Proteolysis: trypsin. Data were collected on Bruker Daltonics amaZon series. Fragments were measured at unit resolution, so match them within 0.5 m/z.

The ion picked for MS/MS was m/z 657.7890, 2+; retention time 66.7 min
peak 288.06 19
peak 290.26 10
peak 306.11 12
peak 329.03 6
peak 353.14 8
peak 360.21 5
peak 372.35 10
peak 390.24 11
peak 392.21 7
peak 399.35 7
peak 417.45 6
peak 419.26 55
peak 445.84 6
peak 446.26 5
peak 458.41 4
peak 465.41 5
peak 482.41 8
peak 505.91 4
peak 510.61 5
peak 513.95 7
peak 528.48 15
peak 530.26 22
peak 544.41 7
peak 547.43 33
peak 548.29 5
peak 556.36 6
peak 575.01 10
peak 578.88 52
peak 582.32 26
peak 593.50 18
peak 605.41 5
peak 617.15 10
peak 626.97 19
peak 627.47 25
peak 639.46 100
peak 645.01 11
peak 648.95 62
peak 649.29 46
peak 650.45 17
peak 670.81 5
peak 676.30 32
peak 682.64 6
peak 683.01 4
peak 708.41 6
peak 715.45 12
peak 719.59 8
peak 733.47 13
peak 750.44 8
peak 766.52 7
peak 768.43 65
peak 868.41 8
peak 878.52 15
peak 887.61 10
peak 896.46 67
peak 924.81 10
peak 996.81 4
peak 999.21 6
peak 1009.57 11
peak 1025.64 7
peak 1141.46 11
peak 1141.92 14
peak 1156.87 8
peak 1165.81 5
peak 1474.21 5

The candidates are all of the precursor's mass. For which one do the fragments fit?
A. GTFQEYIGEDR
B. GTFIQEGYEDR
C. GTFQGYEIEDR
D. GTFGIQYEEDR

Answer: B (GTFIQEGYEDR). Matched b and y ions: 8 for A, 14 for B, 8 for C and 9 for D.

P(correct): 0.99
Fragment assignments:
288.06: b3-H2O
290.26: y2
306.11: b3
419.26: y3 or b4
530.26: b5-NH3
547.43: b5
548.29: b5 M+1
578.88: y9 2+
582.32: y4
639.46: y5
648.95: precursor-H2O 2+
676.30: b6
715.45: b7-H2O
733.47: b7
750.44: y6-H2O
768.43: y6
868.41: a8
878.52: b8-H2O or y7-H2O
896.46: y7
1009.57: y8
1025.64: b9
1156.87: y9